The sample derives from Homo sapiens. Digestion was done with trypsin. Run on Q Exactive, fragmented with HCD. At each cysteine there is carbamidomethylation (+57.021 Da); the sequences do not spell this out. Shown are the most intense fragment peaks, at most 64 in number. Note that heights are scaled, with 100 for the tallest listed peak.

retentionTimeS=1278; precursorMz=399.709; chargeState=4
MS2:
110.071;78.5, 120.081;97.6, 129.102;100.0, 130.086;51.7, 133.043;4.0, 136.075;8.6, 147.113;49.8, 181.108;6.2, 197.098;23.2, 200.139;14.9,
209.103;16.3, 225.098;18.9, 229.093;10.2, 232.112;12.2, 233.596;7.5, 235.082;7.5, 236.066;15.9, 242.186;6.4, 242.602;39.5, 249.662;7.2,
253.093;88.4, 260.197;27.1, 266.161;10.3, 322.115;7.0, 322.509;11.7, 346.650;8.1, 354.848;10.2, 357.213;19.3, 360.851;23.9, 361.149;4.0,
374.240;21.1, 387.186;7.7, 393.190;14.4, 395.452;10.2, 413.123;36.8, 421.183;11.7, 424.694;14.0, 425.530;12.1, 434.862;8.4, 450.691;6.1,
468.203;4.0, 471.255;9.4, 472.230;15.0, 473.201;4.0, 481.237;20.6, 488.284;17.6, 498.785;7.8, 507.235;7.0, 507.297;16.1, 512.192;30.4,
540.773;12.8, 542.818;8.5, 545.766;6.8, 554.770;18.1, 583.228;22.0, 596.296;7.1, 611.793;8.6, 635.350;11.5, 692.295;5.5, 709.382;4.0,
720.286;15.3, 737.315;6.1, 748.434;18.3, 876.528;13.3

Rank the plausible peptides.
1. DHCVAHKLFNNLK - 99%

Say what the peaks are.
| m/z | ion |
|---|---|
| 147.113 | y1 |
| 260.197 | y2 |
| 374.240 | y3 |
| 488.284 | y4 |
| 635.350 | y5 |
| 748.434 | y6 |
| 876.528 | y7 |
| 507.297 | y8++ |
| 542.818 | y9++ |
| 253.093 | b2 |
| 413.123 | b3 |
| 512.192 | b4 |
| 583.228 | b5 |
| 720.286 | b6 |
| 424.694 | b7++ |
| 481.237 | b8++ |
| 554.770 | b9++ |
| 611.793 | b10++ |
| 129.102 | y1-H2O |
| 130.086 | y1-NH3 |
| 242.186 | y2-H2O |
| 357.213 | y3-NH3 |
| 471.255 | y4-NH3 |
| 498.785 | y8-NH3++ |
| 235.082 | b2-H2O |
| 472.230 | b8-H2O++ |
| 545.766 | b9-H2O++ |
| 225.098 | a2 |
| 692.295 | a6 |
| 395.452 | precursor-NH3++++ |
| 181.108 | AH-CO internal |
| 209.103 | AH internal |
| 229.093 | NN internal |
| 266.161 | HK internal |
| 468.203 | HCVA internal |
| 110.071 | imm. H |
| 120.081 | imm. F |
| 133.043 | imm. C(cam) |

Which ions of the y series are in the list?
y1, y2, y3, y4, y5, y6, y7, y8 and y9.